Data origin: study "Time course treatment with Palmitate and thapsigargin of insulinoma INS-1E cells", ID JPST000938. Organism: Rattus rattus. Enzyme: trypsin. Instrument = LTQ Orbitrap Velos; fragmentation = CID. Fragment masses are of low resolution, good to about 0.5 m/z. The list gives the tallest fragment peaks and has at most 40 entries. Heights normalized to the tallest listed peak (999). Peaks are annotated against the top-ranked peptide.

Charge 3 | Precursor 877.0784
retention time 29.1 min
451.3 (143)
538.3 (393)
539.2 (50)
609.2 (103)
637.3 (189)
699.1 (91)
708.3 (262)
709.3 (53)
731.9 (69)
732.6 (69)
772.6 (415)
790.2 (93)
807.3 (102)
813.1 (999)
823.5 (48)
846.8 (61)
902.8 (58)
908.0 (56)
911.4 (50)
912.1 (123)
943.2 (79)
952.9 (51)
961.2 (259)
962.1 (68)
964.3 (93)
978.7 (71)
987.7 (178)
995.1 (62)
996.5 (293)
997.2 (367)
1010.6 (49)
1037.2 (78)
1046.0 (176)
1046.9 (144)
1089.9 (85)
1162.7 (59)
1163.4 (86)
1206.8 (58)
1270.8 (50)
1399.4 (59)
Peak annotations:
451.3	y1
538.3	y2
637.3	y3
708.3	y4
807.3	y5
609.2	b3
1399.4	b11
912.1	b14++
961.2	b15++
997.2	b16++
1089.9	b18++
902.8	b14-H2O++
987.7	b16-H2O++
539.2	y2 M+1
709.3	y4 M+1
Suggested sequence: [iTRAQ8plex]-C[Carbamidomethyl]GSPSDSSTSEM[Oxidation]M[Oxidation]EVAVSK[iTRAQ8plex]
Match confidence: firm
Modifications: an iTRAQ 8-plex tag on the N-terminus, carbamidomethylation on C1, oxidation on M12, oxidation on M13 and an iTRAQ 8-plex tag on K19 | Theoretical neutral mass: 2628.2178 Da | Cleavages seen: 7 of 18 | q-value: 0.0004 | Protein match: RAC-beta serine/threonine-protein kinase (Akt2, P47197) | Location: 124-142 | Neutral mass: 2628.213 Da